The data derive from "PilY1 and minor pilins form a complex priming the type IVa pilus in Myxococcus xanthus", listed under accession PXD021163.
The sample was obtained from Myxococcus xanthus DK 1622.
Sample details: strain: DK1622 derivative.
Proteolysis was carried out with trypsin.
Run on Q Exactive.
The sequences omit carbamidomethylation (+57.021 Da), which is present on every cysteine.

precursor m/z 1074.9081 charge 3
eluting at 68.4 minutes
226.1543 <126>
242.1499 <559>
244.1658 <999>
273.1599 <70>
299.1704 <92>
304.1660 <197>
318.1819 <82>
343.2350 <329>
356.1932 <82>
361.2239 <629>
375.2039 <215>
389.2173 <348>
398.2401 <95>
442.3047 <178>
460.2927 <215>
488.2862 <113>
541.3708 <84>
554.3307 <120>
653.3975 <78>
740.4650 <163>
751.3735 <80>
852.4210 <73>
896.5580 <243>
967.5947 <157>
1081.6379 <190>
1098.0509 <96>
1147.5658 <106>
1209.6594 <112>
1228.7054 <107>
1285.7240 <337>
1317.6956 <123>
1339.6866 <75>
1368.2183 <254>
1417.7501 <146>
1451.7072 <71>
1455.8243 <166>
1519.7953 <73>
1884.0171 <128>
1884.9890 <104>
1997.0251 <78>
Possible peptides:
1. ALGFVTSEGQVHLGGAGWGLGFNAGVQAVVVPK: 0.99
Modifications: none; Formula: C148H228N40O41; Monoisotopic mass: 3221.6986 Da; Cleavages seen: 18 of 32; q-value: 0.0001; Organism: Myxococcus xanthus
Peak identities:
226.1543 <126> [y2-H2O]
242.1499 <559> [b3]
244.1658 <999> [y2]
273.1599 <70> [unknown]
299.1704 <92> [int(VQA)]
304.1660 <197> [int(GFV)]
318.1819 <82> [int(LGF)]
343.2350 <329> [y3]
356.1932 <82> [int(AGVQ)]
361.2239 <629> [a4]
375.2039 <215> [int(GLGF)]
389.2173 <348> [b4]
398.2401 <95> [int(VQAV)]
442.3047 <178> [y4]
460.2927 <215> [a5]
488.2862 <113> [b5]
541.3708 <84> [y5]
554.3307 <120> [unknown]
653.3975 <78> [unknown]
740.4650 <163> [y7]
751.3735 <80> [unknown]
852.4210 <73> [unknown]
896.5580 <243> [y9]
967.5947 <157> [y10]
1081.6379 <190> [y11]
1098.0509 <96> [unknown]
1147.5658 <106> [unknown]
1209.6594 <112> [y25(2+)]
1228.7054 <107> [y12]
1285.7240 <337> [y13]
1317.6956 <123> [y27(2+)]
1339.6866 <75> [unknown]
1368.2183 <254> [y28(2+)]
1417.7501 <146> [y29(2+)]
1451.7072 <71> [unknown]
1455.8243 <166> [y15]
1519.7953 <73> [y31(2+)]
1884.0171 <128> [y20]
1884.9890 <104> [unknown]
1997.0251 <78> [unknown]